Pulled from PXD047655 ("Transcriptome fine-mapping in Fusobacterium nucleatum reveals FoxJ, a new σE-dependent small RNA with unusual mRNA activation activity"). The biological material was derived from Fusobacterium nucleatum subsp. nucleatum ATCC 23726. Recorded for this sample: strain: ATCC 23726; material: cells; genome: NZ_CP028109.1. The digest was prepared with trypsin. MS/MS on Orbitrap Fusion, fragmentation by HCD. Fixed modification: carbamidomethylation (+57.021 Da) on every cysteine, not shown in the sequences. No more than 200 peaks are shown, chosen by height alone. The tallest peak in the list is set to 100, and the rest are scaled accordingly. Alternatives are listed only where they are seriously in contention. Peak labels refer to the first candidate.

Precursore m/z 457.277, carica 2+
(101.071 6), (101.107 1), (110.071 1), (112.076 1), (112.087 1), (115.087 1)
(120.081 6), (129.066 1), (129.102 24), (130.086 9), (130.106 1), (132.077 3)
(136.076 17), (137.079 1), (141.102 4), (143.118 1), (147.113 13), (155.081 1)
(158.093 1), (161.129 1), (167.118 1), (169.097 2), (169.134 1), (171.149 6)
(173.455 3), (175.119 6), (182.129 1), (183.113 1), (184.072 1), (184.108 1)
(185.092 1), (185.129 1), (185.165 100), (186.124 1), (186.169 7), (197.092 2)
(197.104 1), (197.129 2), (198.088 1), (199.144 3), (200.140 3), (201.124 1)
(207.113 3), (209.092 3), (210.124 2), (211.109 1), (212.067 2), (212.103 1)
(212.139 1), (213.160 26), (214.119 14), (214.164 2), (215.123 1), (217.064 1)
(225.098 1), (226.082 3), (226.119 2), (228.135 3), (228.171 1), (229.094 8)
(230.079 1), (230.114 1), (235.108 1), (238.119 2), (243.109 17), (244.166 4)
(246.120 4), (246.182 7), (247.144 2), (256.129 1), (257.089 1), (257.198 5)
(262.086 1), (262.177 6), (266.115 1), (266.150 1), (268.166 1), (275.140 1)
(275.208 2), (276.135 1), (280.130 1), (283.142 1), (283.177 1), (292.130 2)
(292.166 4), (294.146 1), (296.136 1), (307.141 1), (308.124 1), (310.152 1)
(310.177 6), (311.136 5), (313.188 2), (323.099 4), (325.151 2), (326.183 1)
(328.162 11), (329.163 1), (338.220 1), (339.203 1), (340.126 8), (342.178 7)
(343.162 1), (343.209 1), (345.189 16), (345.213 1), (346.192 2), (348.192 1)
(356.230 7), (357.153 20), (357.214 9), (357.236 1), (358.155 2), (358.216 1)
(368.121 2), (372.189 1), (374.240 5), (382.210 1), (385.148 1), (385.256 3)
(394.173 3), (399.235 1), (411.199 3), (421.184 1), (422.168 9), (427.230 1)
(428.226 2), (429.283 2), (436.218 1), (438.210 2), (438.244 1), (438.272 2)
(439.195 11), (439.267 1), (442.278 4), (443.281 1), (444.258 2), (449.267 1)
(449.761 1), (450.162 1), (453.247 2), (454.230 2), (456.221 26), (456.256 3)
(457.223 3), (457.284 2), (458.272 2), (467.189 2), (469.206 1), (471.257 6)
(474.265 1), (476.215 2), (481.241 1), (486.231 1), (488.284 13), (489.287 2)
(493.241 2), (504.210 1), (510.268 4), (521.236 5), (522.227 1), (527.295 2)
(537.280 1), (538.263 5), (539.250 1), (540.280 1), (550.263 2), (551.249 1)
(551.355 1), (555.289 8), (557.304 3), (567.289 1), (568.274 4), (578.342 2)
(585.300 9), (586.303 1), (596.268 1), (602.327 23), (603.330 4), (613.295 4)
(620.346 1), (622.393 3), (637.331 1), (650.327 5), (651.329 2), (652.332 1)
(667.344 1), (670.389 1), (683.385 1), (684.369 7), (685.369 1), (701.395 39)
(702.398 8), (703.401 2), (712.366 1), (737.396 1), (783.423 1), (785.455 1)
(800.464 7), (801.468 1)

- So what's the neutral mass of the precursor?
  Computed: 912.539 Da. Method: (m/z − 1.00728) × 2.

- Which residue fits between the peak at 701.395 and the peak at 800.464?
  Gap 99.069: valine (V), residue mass 99.068.

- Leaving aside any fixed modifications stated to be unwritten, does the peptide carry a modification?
  No modification to report.

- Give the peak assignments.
  Q immonium = 101.071, K immonium = 101.107, y1-H2O = 129.102, y1-NH3 = 130.086, y1-H2O iso1 = 130.106, y1 = 147.113, int(VV-CO) = 171.149, a2 = 185.165, int(VN-CO) = 186.124, a2 iso1 = 186.169, int(VV) = 199.144, int(QV-CO) = 200.140, b2 = 213.160, int(VN) = 214.119, b2 iso1 = 214.164, int(VN) iso1 = 215.123, int(QV) = 228.135, y2-H2O = 228.171, int(NN) = 229.094, int(NQ) = 243.109, y2 = 246.182, int(VVN) = 313.188, int(VNN) = 328.162, int(VNN) iso1 = 329.163, int(NQV) = 342.178, y3-H2O = 356.230, int(NNQ) = 357.153, y3-NH3 = 357.214, y3-H2O iso1 = 357.236, int(NNQ) iso1 = 358.155, y3-NH3 iso1 = 358.216, y3 = 374.240, int(VVNN) = 427.230, int(VNNQ) = 456.221, int(VNNQ) iso1 = 457.223, y4-NH3 = 471.257, y4 = 488.284, y4 iso1 = 489.287, y5-NH3 = 585.300, y5-NH3 iso1 = 586.303, y5 = 602.327, y5 iso1 = 603.330, y6-NH3 = 684.369, y6-NH3 iso1 = 685.369, y6 = 701.395, y6 iso1 = 702.398, y6 iso2 = 703.401, y7 = 800.464, y7 iso1 = 801.468

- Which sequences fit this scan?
  LVVNNQVK
Probability correct: 0.99

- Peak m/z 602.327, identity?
  m/z 602.327, ion y5, the last 5 residues (NNQVK), charge 1+.